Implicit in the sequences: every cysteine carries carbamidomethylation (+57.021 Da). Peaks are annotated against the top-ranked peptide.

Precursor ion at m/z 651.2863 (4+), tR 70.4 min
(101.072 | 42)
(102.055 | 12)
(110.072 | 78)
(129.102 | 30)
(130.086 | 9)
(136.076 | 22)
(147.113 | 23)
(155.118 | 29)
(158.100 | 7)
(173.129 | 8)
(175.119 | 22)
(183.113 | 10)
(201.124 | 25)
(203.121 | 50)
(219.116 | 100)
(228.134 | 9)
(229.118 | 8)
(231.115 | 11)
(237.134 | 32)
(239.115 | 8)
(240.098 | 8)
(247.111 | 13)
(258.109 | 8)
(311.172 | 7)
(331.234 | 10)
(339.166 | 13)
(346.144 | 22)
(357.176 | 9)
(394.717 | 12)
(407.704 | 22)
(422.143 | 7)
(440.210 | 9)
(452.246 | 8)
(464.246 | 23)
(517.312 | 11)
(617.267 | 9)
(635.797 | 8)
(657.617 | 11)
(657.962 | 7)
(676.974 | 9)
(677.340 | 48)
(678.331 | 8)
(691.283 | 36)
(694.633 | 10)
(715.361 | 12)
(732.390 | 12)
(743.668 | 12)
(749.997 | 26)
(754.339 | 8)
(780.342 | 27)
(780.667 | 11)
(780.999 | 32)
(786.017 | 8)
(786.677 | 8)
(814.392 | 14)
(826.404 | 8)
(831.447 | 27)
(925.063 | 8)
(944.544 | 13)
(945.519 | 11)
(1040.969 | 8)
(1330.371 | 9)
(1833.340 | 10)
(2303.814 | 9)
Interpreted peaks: 219.116: a2, 110.072: H immonium, 677.340: y6, 101.072: Q immonium, 464.246: y8 2+, 175.119: y1, 407.704: y7 2+, 814.392: y7, 339.166: internal VQE-H2O, 247.111: b2, 102.055: E immonium, 657.617: y16 3+, 517.312: y5, 183.113: b2-CH4SO, 357.176: internal VQE, 786.017: y19 3+, 1040.969: y17-H2O 2+, 311.172: b3-CH4SO
Rank 1: M[Oxidation]VQEQCCHSQLEELHCATGIR 90%
Elemental formula: C103H168N34O37S4 | Monoisotopic mass: 2601.1192 Da | Intensity explained: 40% | Backbone bonds with an ion: 7 of 20 | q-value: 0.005 | Taxon: Macaca mulatta | Residues the ladder does not order: M1-V2, Q3-Q5, C6-E13, A17-I20

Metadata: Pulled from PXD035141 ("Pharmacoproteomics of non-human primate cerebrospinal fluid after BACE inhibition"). Organism of origin: Macaca mulatta. Sample details: material: cerebrospinal fluid. Proteins were digested with trypsin. The instrument was Q Exactive, and the fragmentation method was HCD.